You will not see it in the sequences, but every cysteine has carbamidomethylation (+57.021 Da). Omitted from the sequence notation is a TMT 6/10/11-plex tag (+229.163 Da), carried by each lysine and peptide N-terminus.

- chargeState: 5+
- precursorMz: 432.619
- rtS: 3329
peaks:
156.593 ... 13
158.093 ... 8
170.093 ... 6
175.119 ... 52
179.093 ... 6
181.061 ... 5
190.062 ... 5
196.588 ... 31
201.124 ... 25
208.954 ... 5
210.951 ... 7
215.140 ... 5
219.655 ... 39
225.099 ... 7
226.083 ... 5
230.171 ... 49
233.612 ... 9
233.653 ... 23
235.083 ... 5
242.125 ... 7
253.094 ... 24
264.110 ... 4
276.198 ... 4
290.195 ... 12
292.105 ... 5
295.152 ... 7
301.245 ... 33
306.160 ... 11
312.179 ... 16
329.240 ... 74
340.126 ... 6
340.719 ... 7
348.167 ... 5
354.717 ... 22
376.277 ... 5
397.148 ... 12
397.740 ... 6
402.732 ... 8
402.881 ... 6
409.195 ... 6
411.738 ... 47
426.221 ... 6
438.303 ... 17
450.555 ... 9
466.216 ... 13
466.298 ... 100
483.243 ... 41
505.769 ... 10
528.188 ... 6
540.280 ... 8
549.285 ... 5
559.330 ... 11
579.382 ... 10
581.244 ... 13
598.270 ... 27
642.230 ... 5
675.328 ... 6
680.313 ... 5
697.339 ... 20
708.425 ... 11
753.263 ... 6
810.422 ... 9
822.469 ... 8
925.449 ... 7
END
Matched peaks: y1 +R 175.12, y2 +H 312.18, y2^2 156.59, y3 +N 426.22, y4 +G 483.24, y4^2 242.13, y5 +D 598.27, y6 +V 697.34, y7 +I 810.42, y8 +D 925.45, b1 +V 329.24, b2 +H 466.30, b2^2 233.65, b3 +L 579.38, b3^2 290.20, b4 +E 708.43, b4^2 354.72, b5 +N 822.47, b5^2 411.74, b7^2 +MG 505.77, b8^2 +S 549.29, b10^2 +HD 675.33, b10^3 450.56, y1-NH3 158.09, y2-NH3 295.15, y3-NH3 409.20, y4-NH3 466.22, y4-NH3^2 233.61, y5-NH3 581.24, y6-NH3 680.31, b5-H2O^2 402.73, b8-H2O^2 540.28, a1 301.25, a2 438.30, SH internal 225.10, HD internal 253.09, SHD internal 340.13, GSHD internal 397.15, whole tag 230.17
Call: VHLENMGSHDIVDGNHR (prob. 99%)
Formula: C87[13C]4H144N29[15N]O29S | Explained intensity: 77% | Cleavages seen: 15 of 16 | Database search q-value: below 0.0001 | Neutral mass: 2158.059 Da

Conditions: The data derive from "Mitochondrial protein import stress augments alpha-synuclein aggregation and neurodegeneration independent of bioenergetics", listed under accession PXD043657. Sample source (organism): Mus musculus. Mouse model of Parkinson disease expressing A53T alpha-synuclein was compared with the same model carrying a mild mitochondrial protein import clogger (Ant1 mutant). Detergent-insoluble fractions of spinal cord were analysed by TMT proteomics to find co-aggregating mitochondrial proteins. Recorded for this sample: material: spinal cord, Triton X-100 insoluble fraction; extract: 0.5% Triton X-100 insoluble fraction. The proteins had been digested by trypsin. For these measurements the instrument was Orbitrap Fusion Lumos.